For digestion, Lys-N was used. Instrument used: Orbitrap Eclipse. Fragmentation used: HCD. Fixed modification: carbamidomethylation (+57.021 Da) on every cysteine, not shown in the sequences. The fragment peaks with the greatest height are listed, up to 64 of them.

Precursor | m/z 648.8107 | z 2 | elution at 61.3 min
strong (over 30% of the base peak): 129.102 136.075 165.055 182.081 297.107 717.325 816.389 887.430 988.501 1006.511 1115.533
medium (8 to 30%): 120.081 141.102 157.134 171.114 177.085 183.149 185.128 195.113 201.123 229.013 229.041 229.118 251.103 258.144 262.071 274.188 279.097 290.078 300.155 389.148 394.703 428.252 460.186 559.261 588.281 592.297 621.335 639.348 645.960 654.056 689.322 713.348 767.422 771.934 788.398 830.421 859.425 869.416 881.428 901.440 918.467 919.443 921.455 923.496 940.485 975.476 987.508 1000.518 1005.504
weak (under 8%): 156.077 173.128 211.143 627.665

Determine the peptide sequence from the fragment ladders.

Precursor m/z 648.8107, charge 2+, neutral mass 1295.607 Da.

b ladder as read from the N-terminus, with a proton (1.007) as the base:
b2 258.144: +257.137 = perhaps E + K, or R + T (order unknown)
b4 428.252: +170.108 = perhaps A + V, or G + L/I (order unknown)
b5 588.281: +160.029 = C(+57.02)
b6 717.325: +129.044 = E
b7 816.389: +99.064 = V
b8 887.430: +71.041 = A
b9 1000.518: +113.088 = L/I
b10 1115.533: +115.015 = D
Whole peptide (MH+, less water) minus the last b ion: 163.07 = Y

These steps get as far as (257.137 Da)(170.108 Da)CEVALDY, leaving the gaps open. L = Leu or Ile.

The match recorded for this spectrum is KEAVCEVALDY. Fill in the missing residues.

The gap of 257.137 is KE, calculated 257.138.
The gap of 170.108 is AV, calculated 170.106.
Calculated mass 1295.607 Da; observed 1295.607 Da.

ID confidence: confident
Peak labels: imm Y = 136.075, AL-CO internal = 157.134, AV internal = 171.114, y1 = 182.081, AL internal = 185.128, EV-CO internal = 201.123, EV internal = 229.118, b2 = 258.144, y2-H2O = 279.097, CE internal = 290.078, y2 = 297.107, EAV internal = 300.155, VCE internal = 389.148, b4 = 428.252, EAVC internal = 460.186, b5 = 588.281, b6 = 717.325, a7 = 788.398, b7 = 816.389, b8-H2O = 869.416, b8 = 887.430, b9 = 1000.518, b10 = 1115.533